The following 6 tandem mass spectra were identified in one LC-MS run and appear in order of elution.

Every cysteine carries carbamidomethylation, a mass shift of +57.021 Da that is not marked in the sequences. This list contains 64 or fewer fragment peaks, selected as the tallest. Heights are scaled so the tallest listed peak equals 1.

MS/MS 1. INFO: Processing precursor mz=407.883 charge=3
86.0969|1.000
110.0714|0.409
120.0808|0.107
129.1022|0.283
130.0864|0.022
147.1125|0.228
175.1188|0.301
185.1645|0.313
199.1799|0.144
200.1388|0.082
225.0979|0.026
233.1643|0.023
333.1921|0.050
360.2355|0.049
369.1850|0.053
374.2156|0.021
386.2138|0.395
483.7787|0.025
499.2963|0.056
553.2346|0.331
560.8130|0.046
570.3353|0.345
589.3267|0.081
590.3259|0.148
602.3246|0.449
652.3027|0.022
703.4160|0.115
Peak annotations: 175.12 (y(1)+ +R) | 386.21 (y(3)+ +PN) | 499.30 (y(4)+ +L) | 570.34 (y(5)+ +A) | 225.10 (b(2)+ +HS) | 553.23 (b(5)+ +VND) | 652.30 (b(6)+ +V) | 369.19 (y(3)-NH3+) | 86.10 (L/I immonium) | 110.07 (H immonium)
Candidate sequences:
* HSVNDVALPNR - secure, 99%
Modifications: none; Explained intensity: 57%

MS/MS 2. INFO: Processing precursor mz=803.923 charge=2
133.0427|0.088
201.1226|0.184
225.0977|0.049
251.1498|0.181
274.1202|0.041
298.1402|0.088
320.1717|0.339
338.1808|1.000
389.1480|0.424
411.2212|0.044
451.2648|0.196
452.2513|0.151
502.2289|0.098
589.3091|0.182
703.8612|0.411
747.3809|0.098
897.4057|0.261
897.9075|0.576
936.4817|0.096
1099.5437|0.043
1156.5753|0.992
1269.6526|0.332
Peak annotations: 452.25 (y(4)+) | 589.31 (y(5)+ +H) | 936.48 (y(8)+ +SFI) | 1099.54 (y(9)+ +Y) | 1156.58 (y(10)+ +G) | 1269.65 (y(11)+ +L) | 703.86 (y(12)++ +H) | 747.38 (y(13)++ +S) | 201.12 (b(2)+ +IS) | 338.18 (b(3)+ +H) | 451.26 (b(4)+ +L) | 320.17 (b(3)-H2O+) | 225.10 (internal SH) | 251.15 (internal HL)
Candidate sequences:
* ISHLGYSFIHGTFK - secure, 99%
Modifications: none; Explained intensity: 72%

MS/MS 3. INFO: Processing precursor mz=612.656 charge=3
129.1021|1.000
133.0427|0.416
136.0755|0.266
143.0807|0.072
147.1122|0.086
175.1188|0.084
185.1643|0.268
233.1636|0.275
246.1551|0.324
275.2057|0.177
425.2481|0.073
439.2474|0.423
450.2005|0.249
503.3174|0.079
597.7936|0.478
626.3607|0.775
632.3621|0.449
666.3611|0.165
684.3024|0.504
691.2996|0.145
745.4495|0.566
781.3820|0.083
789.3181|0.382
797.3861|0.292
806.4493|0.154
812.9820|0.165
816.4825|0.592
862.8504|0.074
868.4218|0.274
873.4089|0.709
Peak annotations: 147.11 (y(1)+ +K) | 275.21 (y(2)+ +K) | 503.32 (y(4)+ +VE) | 632.36 (y(5)+ +E) | 745.45 (y(6)+ +L) | 816.48 (y(7)+ +A) | 143.08 (b(2)+ +AA) | 873.41 (b(8)+) | 781.38 (b(14)++) | 129.10 (y(1)-H2O+) | 133.04 (C(cam) immonium)
Candidate sequences:
* AALKEACEFALEVEKK - secure, 99%
Modifications: only the fixed ones; Explained intensity: 44%

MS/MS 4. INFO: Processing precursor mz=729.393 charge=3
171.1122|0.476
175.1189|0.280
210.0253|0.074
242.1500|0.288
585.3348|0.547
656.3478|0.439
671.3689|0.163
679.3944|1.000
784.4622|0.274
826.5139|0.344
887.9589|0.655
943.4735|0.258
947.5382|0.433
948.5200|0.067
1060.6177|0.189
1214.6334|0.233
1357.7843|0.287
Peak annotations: 175.12 (y(1)+ +R) | 585.33 (y(5)+) | 784.46 (y(7)+ +AK) | 947.54 (y(8)+ +Y) | 1060.62 (y(9)+ +L) | 1357.78 (y(12)+ +PTV) | 679.39 (y(12)++) | 887.96 (y(16)++) | 171.11 (b(2)+ +VA) | 943.47 (y(17)-NH3++) | 242.15 (internal LQ)
Candidate sequences:
* VALQGNMDPTVLYAKPEAIR - probable, 90%
Modifications: none; Explained intensity: 78%

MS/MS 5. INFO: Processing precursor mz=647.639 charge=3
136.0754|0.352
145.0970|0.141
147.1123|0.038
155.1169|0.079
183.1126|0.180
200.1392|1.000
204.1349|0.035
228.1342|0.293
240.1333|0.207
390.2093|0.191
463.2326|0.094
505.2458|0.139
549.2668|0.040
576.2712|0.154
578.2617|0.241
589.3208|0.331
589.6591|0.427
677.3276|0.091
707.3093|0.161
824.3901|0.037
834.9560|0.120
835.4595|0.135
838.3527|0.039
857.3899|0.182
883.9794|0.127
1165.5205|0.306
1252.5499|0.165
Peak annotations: 147.11 (y(1)+ +K) | 204.13 (y(2)+ +G) | 463.23 (y(4)+ +MQ) | 578.26 (y(5)+ +D) | 677.33 (y(6)+ +V) | 824.39 (y(7)+ +F) | 1165.52 (y(10)+ +PED) | 1252.55 (y(11)+ +S) | 857.39 (y(15)++) | 228.13 (b(2)+ +NL) | 200.14 (a(2)+)
Candidate sequences:
* NLGFEKSPEDFVDMQGK - secure, 99%
Modifications: none; Explained intensity: 47%

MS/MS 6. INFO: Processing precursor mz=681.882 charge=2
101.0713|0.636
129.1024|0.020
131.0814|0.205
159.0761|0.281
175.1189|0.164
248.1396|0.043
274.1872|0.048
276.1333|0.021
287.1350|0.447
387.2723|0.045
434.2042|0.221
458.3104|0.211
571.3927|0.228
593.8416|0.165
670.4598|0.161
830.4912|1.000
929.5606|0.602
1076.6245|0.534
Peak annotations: 175.12 (y(1)+ +R) | 274.19 (y(2)+ +V) | 387.27 (y(3)+ +L) | 458.31 (y(4)+ +A) | 571.39 (y(5)+ +L) | 670.46 (y(6)+ +V) | 830.49 (y(7)+ +C) | 929.56 (y(8)+ +V) | 1076.62 (y(9)+ +F) | 159.08 (b(2)+ +SA) | 287.14 (b(3)+ +Q) | 434.20 (b(4)+ +F) | 131.08 (a(2)+) | 248.14 (internal QF-CO) | 276.13 (internal QF) | 101.07 (Q immonium)
Candidate sequences:
* SAQFVCVLALVR - secure, 99%
Modifications: only the fixed ones; Explained intensity: 96%

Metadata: Sample source (organism): Pseudomonas putida KT2440. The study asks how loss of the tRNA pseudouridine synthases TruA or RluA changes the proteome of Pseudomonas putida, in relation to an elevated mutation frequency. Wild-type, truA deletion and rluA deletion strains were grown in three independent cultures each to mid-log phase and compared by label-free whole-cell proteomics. Sample conditions: strain: PaW85 (KT2440 isogenic); material: whole cells; genotype: wild type; medium: M9 glucose + casamino acids; time: mid-log phase. enzyme=trypsin. Analysis was carried out on LTQ Orbitrap XL.